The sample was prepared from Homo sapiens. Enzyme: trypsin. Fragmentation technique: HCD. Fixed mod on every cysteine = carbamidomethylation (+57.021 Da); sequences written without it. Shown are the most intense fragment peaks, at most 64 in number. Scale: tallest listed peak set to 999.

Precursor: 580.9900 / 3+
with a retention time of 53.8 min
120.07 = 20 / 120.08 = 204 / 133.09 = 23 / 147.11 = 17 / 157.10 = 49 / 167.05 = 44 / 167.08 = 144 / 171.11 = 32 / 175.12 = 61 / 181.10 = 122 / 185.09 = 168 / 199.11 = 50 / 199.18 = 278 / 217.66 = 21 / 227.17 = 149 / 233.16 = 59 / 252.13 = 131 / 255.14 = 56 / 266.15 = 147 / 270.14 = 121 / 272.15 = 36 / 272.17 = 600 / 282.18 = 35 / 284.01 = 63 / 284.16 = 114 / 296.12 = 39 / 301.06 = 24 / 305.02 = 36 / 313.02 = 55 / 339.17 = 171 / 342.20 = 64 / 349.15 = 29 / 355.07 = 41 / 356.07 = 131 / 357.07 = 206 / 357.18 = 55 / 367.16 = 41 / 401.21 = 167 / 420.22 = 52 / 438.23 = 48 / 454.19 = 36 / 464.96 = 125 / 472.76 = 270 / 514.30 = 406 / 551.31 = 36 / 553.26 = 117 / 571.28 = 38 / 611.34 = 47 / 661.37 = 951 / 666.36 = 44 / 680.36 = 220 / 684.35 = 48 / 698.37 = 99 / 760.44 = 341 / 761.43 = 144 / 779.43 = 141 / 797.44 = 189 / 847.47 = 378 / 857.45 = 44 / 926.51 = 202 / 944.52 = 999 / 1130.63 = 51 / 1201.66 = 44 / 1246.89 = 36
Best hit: ILDPTASVPSVFIEPR - secure
Precursor mass error: +1.4 ppm
Intensity explained: 79%
Cleavages seen: 13 of 15
From protein: UPF0606 protein KIAA1549 (KIAA1549, Q9HCM3)
Residues: 1575-1590
Protein's organism: Homo sapiens
Identified fragments: 175.12 -> y1 | 272.17 -> y2 | 401.21 -> y3 | 514.30 -> y4 | 661.37 -> y5 | 760.44 -> y6 | 847.47 -> y7 | 944.52 -> y8 | 472.76 -> y8²⁺ | 1201.66 -> y11 | 227.17 -> b2 | 342.20 -> b3 | 611.34 -> b6 | 698.37 -> b7 | 797.44 -> b8 | 255.14 -> y2-NH3 | 926.51 -> y8-H2O | 680.36 -> b7-H2O | 779.43 -> b8-H2O | 199.18 -> a2 | 157.10 -> int(PS-CO) | 167.08 -> int(PS-H2O) | 171.11 -> int(PT-CO) | 181.10 -> int(PT-H2O) | 185.09 -> int(PS) | 199.11 -> int(PT) | 252.13 -> int(PTA-H2O) | 266.15 -> int(SVP-H2O) | 270.14 -> int(PTA) | 284.16 -> int(SVP) | 357.18 -> int(PTAS) | 120.08 -> immonium F